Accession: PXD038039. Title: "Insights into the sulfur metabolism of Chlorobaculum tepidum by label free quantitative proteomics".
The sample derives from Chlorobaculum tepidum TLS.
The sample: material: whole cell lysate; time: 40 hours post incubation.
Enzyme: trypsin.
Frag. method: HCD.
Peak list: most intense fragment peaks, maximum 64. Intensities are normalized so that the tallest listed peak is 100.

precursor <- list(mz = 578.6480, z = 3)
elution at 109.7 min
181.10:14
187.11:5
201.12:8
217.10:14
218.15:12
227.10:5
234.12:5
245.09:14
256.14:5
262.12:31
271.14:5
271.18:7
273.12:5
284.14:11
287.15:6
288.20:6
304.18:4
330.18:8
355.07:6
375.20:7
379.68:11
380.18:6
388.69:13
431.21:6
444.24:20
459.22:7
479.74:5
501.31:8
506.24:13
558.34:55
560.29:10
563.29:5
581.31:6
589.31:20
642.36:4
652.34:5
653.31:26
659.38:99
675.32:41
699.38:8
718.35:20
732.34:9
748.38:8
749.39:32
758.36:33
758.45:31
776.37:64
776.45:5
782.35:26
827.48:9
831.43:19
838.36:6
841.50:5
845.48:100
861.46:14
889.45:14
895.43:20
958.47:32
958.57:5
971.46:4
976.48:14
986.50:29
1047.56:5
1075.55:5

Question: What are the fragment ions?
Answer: y(2) +LR at 288.20, y(4) +NV at 501.31, y(5) +G at 558.34, y(6) +T at 659.38, y(7) +V at 758.45, y(8) +S at 845.48, y(9) +I at 958.57, b(2) +FR at 304.18, b(5) +AGQ at 560.29, b(6) +D at 675.32, b(7) +T at 776.37, b(7)²⁺ at 388.69, b(8) +I at 889.45, b(9) +S at 976.48, b(10) +V at 1075.55, y(2)-NH3 at 271.18, y(6)-NH3 at 642.36, y(8)-H2O at 827.48, b(2)-NH3 at 287.15, b(7)-H2O at 758.36, b(7)-H2O²⁺ at 379.68, b(7)-NH3²⁺ at 380.18, b(9)-H2O at 958.47, b(9)-H2O²⁺ at 479.74, a(7) at 748.38, a(8) at 861.46, a(10) at 1047.56, internal SV at 187.11, internal IS at 201.12, internal GNV at 271.14, internal TGN at 273.12

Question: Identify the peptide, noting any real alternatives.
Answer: FRAGQDTISVTGNVLR
How sure: 99%
Further peaks fit a co-eluting peptide: M[Oxidation]PPWFYM[Oxidation]PAHPEAK/3 at m/z 578.60, with y(2) at 218.15, b(2) at 245.09, y(4) at 444.24, y(5) at 581.31, y(6) at 652.34, y(7) at 749.39, b(6) at 838.36